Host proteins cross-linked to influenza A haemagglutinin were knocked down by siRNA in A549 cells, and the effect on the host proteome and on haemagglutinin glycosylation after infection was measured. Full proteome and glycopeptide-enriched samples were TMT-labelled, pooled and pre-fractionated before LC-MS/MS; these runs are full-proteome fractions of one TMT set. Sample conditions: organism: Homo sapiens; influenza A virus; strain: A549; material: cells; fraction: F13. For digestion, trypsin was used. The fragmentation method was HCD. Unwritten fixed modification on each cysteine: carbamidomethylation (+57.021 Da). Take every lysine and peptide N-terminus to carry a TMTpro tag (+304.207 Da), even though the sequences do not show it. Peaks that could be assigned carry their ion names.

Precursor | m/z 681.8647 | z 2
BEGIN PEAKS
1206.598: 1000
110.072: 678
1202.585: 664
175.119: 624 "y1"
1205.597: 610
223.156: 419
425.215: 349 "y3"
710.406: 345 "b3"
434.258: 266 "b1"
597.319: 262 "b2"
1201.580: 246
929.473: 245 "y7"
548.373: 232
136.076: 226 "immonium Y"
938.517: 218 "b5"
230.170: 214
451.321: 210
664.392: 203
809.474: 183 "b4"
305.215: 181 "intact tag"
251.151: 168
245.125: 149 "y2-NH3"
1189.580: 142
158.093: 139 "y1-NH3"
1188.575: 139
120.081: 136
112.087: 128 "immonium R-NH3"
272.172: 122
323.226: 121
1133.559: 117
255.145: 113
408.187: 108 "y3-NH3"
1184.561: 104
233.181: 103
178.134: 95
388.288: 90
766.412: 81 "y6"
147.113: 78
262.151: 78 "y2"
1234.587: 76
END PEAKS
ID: EYIVEYSR
Confidence: 0.99
Calculated monoisotopic mass: 1361.7152 Da | Intensity explained: 37% | Bonds covered: 7 of 7 | Species: Homo sapiens | Observed mass: 1361.715 Da | Stretches of unproven order: none